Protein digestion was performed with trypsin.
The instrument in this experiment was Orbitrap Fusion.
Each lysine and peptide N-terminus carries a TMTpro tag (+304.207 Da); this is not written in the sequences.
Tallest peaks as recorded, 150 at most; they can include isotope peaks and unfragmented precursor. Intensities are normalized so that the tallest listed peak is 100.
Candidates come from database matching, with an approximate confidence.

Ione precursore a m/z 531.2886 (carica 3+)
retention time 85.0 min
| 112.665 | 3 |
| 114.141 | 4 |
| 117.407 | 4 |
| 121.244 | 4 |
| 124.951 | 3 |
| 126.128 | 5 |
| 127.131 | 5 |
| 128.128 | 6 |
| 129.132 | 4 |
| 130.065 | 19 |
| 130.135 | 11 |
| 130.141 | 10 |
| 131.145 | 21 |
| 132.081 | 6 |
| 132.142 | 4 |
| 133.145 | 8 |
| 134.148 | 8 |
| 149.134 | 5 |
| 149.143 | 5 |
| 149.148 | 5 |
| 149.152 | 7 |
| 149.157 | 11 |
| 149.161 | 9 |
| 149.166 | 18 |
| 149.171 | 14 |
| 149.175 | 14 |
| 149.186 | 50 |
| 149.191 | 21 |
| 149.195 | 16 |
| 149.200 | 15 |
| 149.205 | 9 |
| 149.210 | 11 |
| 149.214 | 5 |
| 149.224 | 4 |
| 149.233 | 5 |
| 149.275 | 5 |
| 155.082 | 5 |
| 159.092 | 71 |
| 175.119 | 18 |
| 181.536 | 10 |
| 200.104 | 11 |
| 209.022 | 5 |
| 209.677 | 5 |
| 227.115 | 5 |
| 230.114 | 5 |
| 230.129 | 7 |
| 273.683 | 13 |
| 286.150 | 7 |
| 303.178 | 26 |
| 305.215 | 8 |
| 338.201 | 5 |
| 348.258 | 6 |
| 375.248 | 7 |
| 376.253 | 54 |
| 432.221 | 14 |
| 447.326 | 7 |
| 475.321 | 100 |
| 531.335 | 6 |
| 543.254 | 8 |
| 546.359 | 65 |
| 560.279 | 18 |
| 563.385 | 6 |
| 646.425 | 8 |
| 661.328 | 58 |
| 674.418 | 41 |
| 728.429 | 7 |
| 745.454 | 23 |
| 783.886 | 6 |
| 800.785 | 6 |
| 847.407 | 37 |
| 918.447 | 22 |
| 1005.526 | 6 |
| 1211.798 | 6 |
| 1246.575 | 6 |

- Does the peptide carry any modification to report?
  No reportable modification.

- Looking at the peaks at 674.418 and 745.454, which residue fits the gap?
  Between the peaks lies a gap of 71.036, matching alanine (A), for which the residue mass is 71.037.

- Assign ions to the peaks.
  175.12: y1 +R, 303.18: y2 +Q, 432.22: y3 +E, 560.28: y4 +Q, 661.33: y5 +T, 847.41: y6 +W, 918.45: y7 +A, 376.25: b1 +A, 475.32: b2 +V, 546.36: b3 +A, 674.42: b4 +Q, 745.45: b5 +A, 286.15: y2-NH3, 543.25: y4-NH3, 728.43: b5-NH3, 348.26: a1, 447.33: a2, 646.43: a4, 200.10: int AQ, 230.11: int TQ, 159.09: immonium W, 305.22: intact tag, 126.13: reporter ion, 127.13: reporter ion, 128.13: reporter ion, 129.13: reporter ion, 130.14: reporter ion, 130.14: reporter ion, 131.15: reporter ion, 132.14: reporter ion, 133.15: reporter ion, 134.15: reporter ion

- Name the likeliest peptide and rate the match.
  AVAQAWTQEQR, 99%

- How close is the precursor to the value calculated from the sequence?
  The calculated value is m/z 531.2886, and the resulting error is 0.0 ppm.

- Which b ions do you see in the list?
  b1, b2, b3, b4 and b5.